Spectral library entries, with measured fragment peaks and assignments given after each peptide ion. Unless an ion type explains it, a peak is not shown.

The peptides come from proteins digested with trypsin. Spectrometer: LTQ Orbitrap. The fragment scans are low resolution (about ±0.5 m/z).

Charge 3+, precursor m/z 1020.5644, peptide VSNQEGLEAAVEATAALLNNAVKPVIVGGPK
- "558.4","8" "b5"
- "703.6","5" "y14++"
- "711.4","10" "b7-NH3"
- "766.4","4" "y8"
- "795.7","10" "y16++"
- "831.2","7" "y17++"
- "839.4","6" "b8-H2O"
- "857.3","9" "b8"
- "881.8","12" "y18++"
- "917.0","12" "y19++"
- "958.5","9" "y29+++"
- "981.9","44" "y20++"
- "1015.0","52" "prec-H2O+++"
- "1066.9","48" "y22++"
- "1081.5","4" "b11-NH3"
- "1102.5","91" "y23++"
- "1167.1","95" "y24++"
- "1223.6","17" "y25++"
- "1227.6","8" "b12"
- "1252.0","100" "y26++"
- "1316.6","70" "y27++"
Conf.: very strong